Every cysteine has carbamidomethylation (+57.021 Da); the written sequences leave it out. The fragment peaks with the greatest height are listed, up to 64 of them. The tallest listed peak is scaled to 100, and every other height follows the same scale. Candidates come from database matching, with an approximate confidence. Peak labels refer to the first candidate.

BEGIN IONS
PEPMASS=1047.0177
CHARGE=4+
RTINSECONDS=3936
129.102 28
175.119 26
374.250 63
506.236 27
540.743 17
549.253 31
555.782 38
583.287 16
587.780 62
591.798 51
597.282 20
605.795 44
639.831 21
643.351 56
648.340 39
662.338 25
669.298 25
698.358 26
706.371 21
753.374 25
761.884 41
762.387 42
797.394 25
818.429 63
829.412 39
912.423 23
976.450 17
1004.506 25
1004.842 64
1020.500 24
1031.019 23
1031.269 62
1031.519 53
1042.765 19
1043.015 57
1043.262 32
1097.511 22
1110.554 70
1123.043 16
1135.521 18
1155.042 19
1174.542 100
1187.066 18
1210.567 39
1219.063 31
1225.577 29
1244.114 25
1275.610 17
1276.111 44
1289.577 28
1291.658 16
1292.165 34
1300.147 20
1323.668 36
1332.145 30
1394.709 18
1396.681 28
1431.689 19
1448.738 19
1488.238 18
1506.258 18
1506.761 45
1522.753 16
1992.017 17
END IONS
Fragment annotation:
y11 1174.54
y11-CH4SO 1110.55
b26+++ isotope 1004.84
y3 374.25
b14++ 818.43
y11++ 587.78
precursor-CH4SO++++ isotope 1031.27
precursor-NH3++++ isotope 1043.02
y6 643.35
precursor-CH4SO++++ 2nd isotope 1031.52
b26++ isotope 1506.76
y23++ isotope 1276.11
b10++ 605.80
b13++ isotope 762.39
b13++ 761.88
y8 829.41
y11-CH4SO++ 555.78
b11 1323.67
b22++ isotope 1292.17
precursor-NH3++++ 2nd isotope 1043.26
y22++ 1219.06
b9++ 549.25
y24++ 1332.15
y12-CH4SO 1225.58
y12 1289.58
b4 506.24
y1 175.12
b5 669.30
b11++ 662.34
b26+++ 1004.51
b6 797.39
b13-NH3++ 753.37
b7 912.42
precursor-CH4SO++++ 1031.02
b9 1097.51
b10-NH3++ 597.28
y24-CH4SO++ 1300.15
b25++ 1448.74
precursor-NH3++++ 1042.77
y26++ 1431.69
y21++ 1155.04
b26++ 1506.26
y27++ 1488.24
b12 1394.71
y22-CH4SO++ 1187.07
y9 976.45
b9-NH3++ 540.74
b17 1992.02
y23++ 1275.61
b13 1522.75
b22++ 1291.66
y21-CH4SO++ 1123.04
Proposed peptides:
- YRGEYKDNALLAQLIQDKLDAYKADDPTM(+15.99)GEGPDKAR 99%
Modified residues: oxidation on M29
Mass error: -1.6 ppm
Share of listed intensity explained: 84%
Source protein: Syntaxin-binding protein 1 (STXBP1, P61764)
Location: 191-227
Taxon: Homo sapiens
Measured neutral mass: 4184.042 Da
Stretches of unproven order: Y1-E4, N8-A9, K18-Y22, K23-D25, P27-T28, G30-E31, G32-D34, K35-A36

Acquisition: The sample under study is from Homo sapiens. Recorded for this sample: clinical group: histologically normal; time: adult; material: frontal cortex; extract: basic reversed-phase peptide fractionation; method: basic reversed-phase fractionation, LTQ Orbitrap Elite; fraction: 03. Proteolysis: trypsin. These are HCD spectra.